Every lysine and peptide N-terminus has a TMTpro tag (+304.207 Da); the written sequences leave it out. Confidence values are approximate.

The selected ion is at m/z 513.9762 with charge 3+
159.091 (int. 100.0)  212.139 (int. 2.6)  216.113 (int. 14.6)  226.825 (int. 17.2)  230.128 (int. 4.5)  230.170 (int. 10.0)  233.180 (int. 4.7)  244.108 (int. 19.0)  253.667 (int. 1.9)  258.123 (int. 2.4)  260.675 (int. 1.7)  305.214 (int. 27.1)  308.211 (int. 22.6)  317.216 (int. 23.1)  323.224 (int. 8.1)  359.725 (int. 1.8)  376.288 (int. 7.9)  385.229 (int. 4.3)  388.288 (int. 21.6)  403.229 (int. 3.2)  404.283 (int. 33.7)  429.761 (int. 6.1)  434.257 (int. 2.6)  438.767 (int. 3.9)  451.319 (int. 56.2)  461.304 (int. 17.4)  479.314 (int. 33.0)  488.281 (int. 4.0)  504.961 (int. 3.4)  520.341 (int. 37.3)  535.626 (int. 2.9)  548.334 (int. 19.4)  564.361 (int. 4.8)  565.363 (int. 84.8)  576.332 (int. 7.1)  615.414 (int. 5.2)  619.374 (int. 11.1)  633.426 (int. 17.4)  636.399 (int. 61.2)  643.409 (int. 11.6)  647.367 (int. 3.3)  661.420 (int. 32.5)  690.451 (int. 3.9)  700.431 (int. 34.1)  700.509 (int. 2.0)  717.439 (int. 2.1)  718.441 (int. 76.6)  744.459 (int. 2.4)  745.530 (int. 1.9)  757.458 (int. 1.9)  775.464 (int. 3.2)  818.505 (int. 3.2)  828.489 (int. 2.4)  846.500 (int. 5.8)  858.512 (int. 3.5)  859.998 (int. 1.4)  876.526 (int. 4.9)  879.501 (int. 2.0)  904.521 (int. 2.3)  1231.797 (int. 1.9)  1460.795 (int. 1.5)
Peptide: VGSLGWANK
P(correct): 0.99
PTMs: only the fixed ones
Precursor mass error: +0.1 ppm
Intensity explained: 75%
Bond coverage: 8 of 8
Observed mass: 1538.907 Da
Peak annotations: imm(W) 159.091, int. GW-CO 216.113, int. WA-CO 230.128, int. GW 244.108, int. WA 258.123, cleaved tag 305.214, a1 376.288, y4-NH3 2+ 403.229, b1 404.283, y1 451.319, b2 461.304, y6-NH3 2+ 488.281, a3 520.341, b3 548.334, y2 565.363, y3-NH3 619.374, a4 633.426, y3 636.399, b4-H2O 643.409, b4 661.420, a5 690.451, b5-H2O 700.431, b5 718.441, a6 876.526, y5 879.501, b6 904.521

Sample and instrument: Proteins were proteolysed with trypsin. For these measurements the instrument was Orbitrap Fusion Lumos.